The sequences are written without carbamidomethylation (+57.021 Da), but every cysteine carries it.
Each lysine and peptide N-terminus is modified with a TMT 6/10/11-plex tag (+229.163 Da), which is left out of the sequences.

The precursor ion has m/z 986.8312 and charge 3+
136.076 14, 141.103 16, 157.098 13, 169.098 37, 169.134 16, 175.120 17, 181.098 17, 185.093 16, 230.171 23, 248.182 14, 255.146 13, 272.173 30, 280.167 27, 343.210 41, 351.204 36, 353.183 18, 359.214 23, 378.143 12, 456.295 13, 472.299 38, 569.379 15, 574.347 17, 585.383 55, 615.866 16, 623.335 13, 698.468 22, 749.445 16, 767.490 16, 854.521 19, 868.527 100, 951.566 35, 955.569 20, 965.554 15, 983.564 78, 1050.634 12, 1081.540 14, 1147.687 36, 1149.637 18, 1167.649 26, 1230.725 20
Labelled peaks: 141.103 PA-CO internal, 157.098 PS-CO internal, 169.098 PA internal, 175.120 y1+, 185.093 PS internal, 230.171 whole tag, 255.146 y2-NH3+, 272.173 y2+, 343.210 y3+, 353.183 PSPA internal, 359.214 b1+, 378.143 VT(ph)P internal, 456.295 y4+, 472.299 b2+, 569.379 y5+, 574.347 y11-H3PO4++, 585.383 b3+, 623.335 y11++, 698.468 b4+, 767.490 b5-H3PO4+, 854.521 b6-H3PO4+, 868.527 y8+, 951.566 y9-H3PO4+, 983.564 b7-H3PO4+, 1050.634 y10-H3PO4+, 1081.540 b7+, 1147.687 y11-H3PO4+, 1167.649 b9-H3PO4+
Interpretation: ELILS(ph)SEPSPAVT(ph)PVT(ph)PTTLIAPR
Posterior probability: 0.65
Could also be: ELILSS(ph)EPSPAVT(ph)PVT(ph)PTTLIAPR (0.25); ELILS(ph)SEPS(ph)PAVTPVT(ph)PTTLIAPR (0.05)
From protein: Sorting nexin-2 (Snx2, Q9CWK8); Location: 89-112; Species: Mus musculus; Neutral mass: 2957.472 Da

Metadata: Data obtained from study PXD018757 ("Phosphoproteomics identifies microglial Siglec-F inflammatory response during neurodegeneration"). Taxonomy: Mus musculus. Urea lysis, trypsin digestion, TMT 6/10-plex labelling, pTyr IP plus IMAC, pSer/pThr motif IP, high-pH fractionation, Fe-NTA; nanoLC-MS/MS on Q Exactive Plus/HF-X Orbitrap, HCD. Recorded for this sample: method: TMT labelled, phosphopeptide enrichment, LC-MS/MS. Peptides were produced with trypsin as the protease. Fragmentation = HCD.